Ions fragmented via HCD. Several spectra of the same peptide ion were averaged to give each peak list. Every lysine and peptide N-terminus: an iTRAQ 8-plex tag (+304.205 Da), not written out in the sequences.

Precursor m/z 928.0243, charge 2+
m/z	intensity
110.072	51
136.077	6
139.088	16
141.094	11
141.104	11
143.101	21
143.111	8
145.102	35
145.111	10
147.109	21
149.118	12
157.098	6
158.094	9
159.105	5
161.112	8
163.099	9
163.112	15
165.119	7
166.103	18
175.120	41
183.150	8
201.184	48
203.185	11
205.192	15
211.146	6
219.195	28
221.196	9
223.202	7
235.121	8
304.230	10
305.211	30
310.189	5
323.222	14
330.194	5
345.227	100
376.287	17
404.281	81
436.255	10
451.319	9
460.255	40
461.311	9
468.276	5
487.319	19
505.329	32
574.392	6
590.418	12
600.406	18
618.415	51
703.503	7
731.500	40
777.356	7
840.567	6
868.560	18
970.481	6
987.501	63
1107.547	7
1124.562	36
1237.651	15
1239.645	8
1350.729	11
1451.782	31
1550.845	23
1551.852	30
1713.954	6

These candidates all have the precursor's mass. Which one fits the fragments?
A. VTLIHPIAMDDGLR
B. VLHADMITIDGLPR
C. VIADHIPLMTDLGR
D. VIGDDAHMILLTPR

It's A: VTLIHPIAMDDGLR. Per candidate, the matched b and y ions number 14 for A, 3 for B, 5 for C and 4 for D.

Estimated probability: 99%
Fragment matches:
110.072	imm. H
158.094	y1-17
175.120	y1
183.150	int PI-28
211.146	int PI
235.121	int HP
305.211	cleaved tag
345.227	y3
376.287	a1
404.281	b1
460.255	y4
487.319	b2-18
505.329	b2
590.418	a3
600.406	b3-18
618.415	b3
703.503	a4
731.500	b4
777.356	y7
840.567	a5
868.560	b5
970.481	y9-17
987.501	y9
1107.547	y10-17
1124.562	y10
1237.651	y11
1350.729	y12
1451.782	y13